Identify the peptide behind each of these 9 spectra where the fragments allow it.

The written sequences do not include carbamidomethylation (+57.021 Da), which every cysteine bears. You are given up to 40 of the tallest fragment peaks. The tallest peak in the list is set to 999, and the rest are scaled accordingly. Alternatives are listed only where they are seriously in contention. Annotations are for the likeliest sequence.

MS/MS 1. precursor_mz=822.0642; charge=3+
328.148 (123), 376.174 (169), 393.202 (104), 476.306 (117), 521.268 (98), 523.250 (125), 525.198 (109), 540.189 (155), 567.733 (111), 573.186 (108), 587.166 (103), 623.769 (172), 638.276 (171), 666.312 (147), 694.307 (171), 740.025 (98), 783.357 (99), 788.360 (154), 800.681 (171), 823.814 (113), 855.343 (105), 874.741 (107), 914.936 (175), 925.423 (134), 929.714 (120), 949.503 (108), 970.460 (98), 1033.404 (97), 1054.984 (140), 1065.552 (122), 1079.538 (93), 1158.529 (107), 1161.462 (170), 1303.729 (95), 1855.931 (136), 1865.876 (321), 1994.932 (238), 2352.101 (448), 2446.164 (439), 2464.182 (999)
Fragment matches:
  523.250 y4
  914.936 b15(2+)
  949.503 y8
  1033.404 b8
  1161.462 b9
  1303.729 y11
  1865.876 y15
  1994.932 y16
  2464.182 precursor
Putative IDs: {"IDQLECDHQLIQEALIFDNK plus a sodium ion in place of a proton (+21.982 Da), site not determined": 0.40}

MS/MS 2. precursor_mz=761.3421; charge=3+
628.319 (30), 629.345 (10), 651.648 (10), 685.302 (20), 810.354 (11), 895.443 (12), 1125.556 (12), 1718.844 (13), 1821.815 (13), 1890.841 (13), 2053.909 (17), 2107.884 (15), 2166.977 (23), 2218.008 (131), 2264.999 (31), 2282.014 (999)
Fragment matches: no assignments
Putative IDs: unidentified

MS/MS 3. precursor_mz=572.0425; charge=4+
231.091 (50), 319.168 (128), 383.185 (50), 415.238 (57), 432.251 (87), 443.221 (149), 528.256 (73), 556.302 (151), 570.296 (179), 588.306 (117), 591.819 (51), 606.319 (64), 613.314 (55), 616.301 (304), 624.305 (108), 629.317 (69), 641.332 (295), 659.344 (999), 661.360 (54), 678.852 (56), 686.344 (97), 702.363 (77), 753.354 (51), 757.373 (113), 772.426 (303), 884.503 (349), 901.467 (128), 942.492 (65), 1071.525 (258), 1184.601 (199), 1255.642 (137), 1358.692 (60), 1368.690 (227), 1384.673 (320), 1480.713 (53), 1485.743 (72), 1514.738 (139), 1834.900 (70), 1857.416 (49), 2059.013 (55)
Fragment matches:
  319.168 y3
  432.251 y4
  443.221 b4
  556.302 b5
  570.296 y6-H2O
  588.306 y6
  641.332 y7-H2O
  659.344 y7
  757.373 b13(2+)
  772.426 y8
  901.467 y9
  942.492 b8
  1071.525 b9
  1184.601 b10
  1255.642 b11
  1384.673 b12
Putative IDs: {"KQADLEKEELAEELAS[Dehydrated]SLSGR": 0.45, "KQADLEKEELAEELASS[Dehydrated]LSGR": 0.45}
The fragments leave the site open.

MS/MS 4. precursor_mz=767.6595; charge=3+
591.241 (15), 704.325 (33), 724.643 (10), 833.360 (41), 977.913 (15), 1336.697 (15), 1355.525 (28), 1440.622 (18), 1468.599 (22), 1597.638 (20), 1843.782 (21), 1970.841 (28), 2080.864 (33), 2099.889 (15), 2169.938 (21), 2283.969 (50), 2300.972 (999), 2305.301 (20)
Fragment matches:
  704.325 y6
  833.360 y7
  1355.525 b11
  1440.622 a12
  1468.599 b12
  1597.638 b13
  1970.841 y16
  2080.864 y17-H2O
  2169.938 y18
  2300.972 precursor
Putative IDs: {"MAQQMLDLEEQLEEEEAAR and a calcium ion in place of two protons (+37.947 Da), position not fixed by the fragments": 0.40}

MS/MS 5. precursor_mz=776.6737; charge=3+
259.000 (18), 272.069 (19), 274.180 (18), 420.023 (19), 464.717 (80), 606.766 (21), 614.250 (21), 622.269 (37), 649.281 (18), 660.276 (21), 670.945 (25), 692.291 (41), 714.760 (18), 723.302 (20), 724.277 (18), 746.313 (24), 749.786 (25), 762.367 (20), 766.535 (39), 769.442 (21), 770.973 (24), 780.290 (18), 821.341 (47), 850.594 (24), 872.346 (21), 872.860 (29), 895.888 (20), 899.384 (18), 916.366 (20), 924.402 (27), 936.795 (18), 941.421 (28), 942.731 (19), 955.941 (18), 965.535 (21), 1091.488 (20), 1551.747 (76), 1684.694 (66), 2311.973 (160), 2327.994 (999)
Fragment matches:
  272.069 b2-NH3
  769.442 y7
  899.384 y16(2+)
  955.941 y17(2+)
  1684.694 y15
Putative IDs: {"CQEILSVDCSTNNPAQANLR with a potassium ion in place of a proton (+37.956 Da); the site is not settled": 0.40}

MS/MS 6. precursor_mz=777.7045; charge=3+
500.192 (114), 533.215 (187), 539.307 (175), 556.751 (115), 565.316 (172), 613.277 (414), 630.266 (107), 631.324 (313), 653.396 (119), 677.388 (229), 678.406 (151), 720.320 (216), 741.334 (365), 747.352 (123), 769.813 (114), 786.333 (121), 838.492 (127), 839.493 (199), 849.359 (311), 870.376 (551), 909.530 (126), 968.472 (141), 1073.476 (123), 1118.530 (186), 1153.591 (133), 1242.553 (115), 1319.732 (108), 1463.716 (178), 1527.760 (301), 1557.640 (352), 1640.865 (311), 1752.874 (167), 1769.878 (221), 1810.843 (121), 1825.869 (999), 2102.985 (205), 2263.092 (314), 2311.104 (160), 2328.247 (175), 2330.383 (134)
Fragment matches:
  539.307 y4
  786.333 b7-H2O
  838.492 y7
  909.530 y8
  1153.591 y10
  1527.760 y13
  1640.865 y14
  1752.874 y15-NH3
  1769.878 y15
  2102.985 y18
Putative IDs: {"VEDM[Oxidation]AELTCLN[Deamidated]EASVLHNLR": 0.85}

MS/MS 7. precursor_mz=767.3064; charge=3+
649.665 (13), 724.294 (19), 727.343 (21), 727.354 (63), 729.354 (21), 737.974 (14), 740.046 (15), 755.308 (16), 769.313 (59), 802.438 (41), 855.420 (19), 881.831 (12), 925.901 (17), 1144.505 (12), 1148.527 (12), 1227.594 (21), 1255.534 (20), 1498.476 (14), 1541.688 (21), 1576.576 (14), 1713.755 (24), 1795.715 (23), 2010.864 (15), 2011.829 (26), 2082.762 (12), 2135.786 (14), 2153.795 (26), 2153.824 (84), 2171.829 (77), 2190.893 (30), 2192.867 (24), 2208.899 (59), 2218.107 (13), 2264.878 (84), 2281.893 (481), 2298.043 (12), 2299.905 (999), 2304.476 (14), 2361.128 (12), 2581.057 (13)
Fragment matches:
  724.294 y18(3+)
  802.438 y7
  925.901 y16(2+)
  1148.527 y10
  1498.476 b12
  1541.688 y13
  1713.755 y15
  2082.762 b17
  2135.786 b18-H2O
  2153.795 b18
  2153.824 y18-NH3
  2299.905 precursor
Putative IDs: {"ECCHGDLLECADDRAELAK with a calcium ion in place of two protons (+37.947 Da); the site is not settled": 0.40}

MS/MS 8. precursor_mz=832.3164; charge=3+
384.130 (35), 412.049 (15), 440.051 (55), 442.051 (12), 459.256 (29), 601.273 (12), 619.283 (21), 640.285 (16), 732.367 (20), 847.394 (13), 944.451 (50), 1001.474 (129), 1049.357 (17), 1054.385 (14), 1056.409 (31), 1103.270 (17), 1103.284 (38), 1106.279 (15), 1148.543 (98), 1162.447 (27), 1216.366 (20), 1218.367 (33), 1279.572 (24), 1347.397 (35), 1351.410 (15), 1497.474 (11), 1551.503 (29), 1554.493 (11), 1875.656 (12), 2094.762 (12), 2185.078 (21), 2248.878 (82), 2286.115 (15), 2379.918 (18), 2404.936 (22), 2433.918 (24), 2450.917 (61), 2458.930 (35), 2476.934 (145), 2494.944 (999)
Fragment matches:
  459.256 y5
  601.273 y6-H2O
  619.283 y6
  640.285 y12(2+)
  732.367 y7
  847.394 y8
  944.451 y9
  1001.474 y10
  1103.284 b9
  1148.543 y11
  1216.366 b10
  1279.572 y12
  1347.397 b11
  1551.503 b13
  2379.918 y21
  2494.944 precursor
Putative IDs: {"DM[Oxidation]HGDSEYNIMFGPDICGPGTK, carrying a calcium ion in place of two protons (+37.947 Da) at an undetermined site": 0.35}

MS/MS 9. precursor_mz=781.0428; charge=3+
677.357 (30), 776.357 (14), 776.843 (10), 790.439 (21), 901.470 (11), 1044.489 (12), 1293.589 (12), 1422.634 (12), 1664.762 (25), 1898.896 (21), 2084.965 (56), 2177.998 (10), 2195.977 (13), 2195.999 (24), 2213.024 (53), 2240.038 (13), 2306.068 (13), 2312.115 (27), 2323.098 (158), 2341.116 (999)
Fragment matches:
  677.357 y7
  790.439 y8
  901.470 y9-H2O
  1293.589 b11
  1422.634 b12
  1664.762 b14
  1898.896 y17
  2084.965 y19
  2195.999 y20-NH3
  2213.024 y20
  2341.116 precursor
Putative IDs: {"KQADLEKEELAEELASSLSGR + a calcium ion in place of two protons (+37.947 Da) (site open)": 0.40}

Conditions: Taxonomy: Mus musculus. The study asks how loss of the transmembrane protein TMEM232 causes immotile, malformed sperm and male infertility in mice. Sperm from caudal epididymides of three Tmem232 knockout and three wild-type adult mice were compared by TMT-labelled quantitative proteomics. Digestion was done with trypsin. MS instrument: timsTOF Pro. Fragment m/z values are singly charged equivalents where a charge could be assigned, and as recorded otherwise.